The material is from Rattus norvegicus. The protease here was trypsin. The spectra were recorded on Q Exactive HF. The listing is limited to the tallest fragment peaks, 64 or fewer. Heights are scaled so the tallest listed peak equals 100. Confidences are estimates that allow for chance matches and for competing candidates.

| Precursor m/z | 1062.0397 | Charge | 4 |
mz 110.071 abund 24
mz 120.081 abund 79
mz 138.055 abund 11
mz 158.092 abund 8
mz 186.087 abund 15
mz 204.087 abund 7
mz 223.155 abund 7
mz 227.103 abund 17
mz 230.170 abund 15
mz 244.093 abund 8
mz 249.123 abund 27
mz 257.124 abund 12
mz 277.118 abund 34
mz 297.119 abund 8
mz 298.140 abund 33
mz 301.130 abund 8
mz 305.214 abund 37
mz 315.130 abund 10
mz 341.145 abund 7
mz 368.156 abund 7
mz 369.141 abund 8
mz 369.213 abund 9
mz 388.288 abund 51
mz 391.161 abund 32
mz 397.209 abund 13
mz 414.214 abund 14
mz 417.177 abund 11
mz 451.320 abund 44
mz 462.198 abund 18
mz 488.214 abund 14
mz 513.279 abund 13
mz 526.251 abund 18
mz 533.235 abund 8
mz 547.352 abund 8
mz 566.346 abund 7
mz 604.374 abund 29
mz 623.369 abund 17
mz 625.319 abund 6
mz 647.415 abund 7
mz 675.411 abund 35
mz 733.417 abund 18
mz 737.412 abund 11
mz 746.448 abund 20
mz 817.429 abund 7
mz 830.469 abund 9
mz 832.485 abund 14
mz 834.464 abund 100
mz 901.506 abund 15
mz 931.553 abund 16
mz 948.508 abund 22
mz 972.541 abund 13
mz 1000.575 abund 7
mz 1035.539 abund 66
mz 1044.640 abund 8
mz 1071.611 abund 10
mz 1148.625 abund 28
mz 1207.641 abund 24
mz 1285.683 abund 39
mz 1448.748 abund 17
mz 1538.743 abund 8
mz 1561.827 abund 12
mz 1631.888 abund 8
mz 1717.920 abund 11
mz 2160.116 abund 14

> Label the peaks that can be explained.
451.320 is y1 +K[TMTpro], 566.346 is y2 +D, 623.369 is y3 +G, 737.412 is y4 +N, 369.213 is y4^2, 834.464 is y5 +P, 948.508 is y6 +N, 1035.539 is y7 +S, 1148.625 is y8 +I, 1285.683 is y9 +H, 1448.748 is y10 +Y, 1561.827 is y11 +L, 1717.920 is y13 +GV, 277.118 is b2 +FE, 391.161 is b3 +N, 462.198 is b4 +A, 533.235 is b5 +A, 1207.641 is b9, 249.123 is a2, 158.092 is internal NA-28, 186.087 is internal NA, 227.103 is internal PE, 244.093 is internal EN, 257.124 is internal NAA, 297.119 is internal ENA-18, 298.140 is internal PEA, 301.130 is internal YH, 315.130 is internal ENA, 397.209 is internal PEAV, 414.214 is internal LYH, 513.279 is internal VLYH, 526.251 is internal PEAVE, 547.352 is internal NK[TMTpro], 604.374 is internal GNK[TMTpro], 625.319 is internal PEAVEV, 675.411 is internal AGNK[TMTpro], 110.071 is immonium H, 120.081 is immonium F, 305.214 is intact tag

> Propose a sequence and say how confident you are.
* FENAAAGNK[TMTpro]PEAVEVTFADFDGVLYHISNPNGDK[TMTpro] [99%]

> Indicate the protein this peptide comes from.
Actin-related protein 2/3 complex subunit 2 (Arpc2, P85970), residues 19 to 52 (other genes whose proteins hold it: 1).

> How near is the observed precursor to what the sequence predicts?
With a calculated m/z of 1062.0401, the error comes to -0.3 ppm.

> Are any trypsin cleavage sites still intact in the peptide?
Zero missed sites.

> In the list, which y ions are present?
y1, y2, y3, y4, y5, y6, y7, y8, y9, y10, y11 and y13.